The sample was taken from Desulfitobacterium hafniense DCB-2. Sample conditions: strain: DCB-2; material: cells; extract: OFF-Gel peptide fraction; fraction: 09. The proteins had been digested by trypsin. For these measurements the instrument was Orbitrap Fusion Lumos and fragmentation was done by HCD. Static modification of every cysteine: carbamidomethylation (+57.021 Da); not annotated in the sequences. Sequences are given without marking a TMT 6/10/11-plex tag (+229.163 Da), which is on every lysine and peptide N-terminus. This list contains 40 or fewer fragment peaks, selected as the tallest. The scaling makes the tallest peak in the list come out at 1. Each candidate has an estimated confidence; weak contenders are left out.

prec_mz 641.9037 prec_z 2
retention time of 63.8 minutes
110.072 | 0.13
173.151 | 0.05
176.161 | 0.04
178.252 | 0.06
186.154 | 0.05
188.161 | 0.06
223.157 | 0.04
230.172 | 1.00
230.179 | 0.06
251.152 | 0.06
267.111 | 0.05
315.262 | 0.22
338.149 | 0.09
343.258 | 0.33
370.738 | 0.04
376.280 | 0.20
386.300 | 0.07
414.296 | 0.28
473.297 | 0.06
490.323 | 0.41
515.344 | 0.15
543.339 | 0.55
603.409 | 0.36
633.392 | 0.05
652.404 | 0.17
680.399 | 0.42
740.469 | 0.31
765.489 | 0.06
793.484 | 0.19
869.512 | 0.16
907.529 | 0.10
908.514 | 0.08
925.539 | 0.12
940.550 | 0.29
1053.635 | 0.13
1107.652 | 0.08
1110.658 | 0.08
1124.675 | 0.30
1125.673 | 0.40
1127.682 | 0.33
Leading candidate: LAEHLNK (confidence 99%)
Molecular formula: C52[13C]8H101N13[15N]2O15
Precursor error: +9.2 ppm
Share of listed intensity explained: 76%
Bond coverage: 6 of 6
From protein: Flagellar protein FlaG protein (Dhaf_4190, B8FTV5)
Species: Desulfitobacterium hafniense
Neutral mass: 1281.793 Da
Fragment assignments: 230.172 [intact tag]; 543.339 [b3]; 680.399 [b4]; 490.323 [y2]; 603.409 [y3]; 343.258 [b1]; 740.469 [y4]; 940.550 [y6]; 414.296 [b2]; 315.262 [a1]; 376.280 [y1]; 793.484 [b5]; 652.404 [a4]; 869.512 [y5]; 515.344 [a3]; 110.072 [Imm-H]; 907.529 [b6]; 338.149 [int(AEH)]; 386.300 [a2]; 473.297 [y2-NH3]; 765.489 [a5]; 251.152 [int(HL)]; 633.392 [p-NH3(2+)]; 267.111 [int(EH)]; 223.157 [int(HL-CO)]; 370.738 [y4(2+)]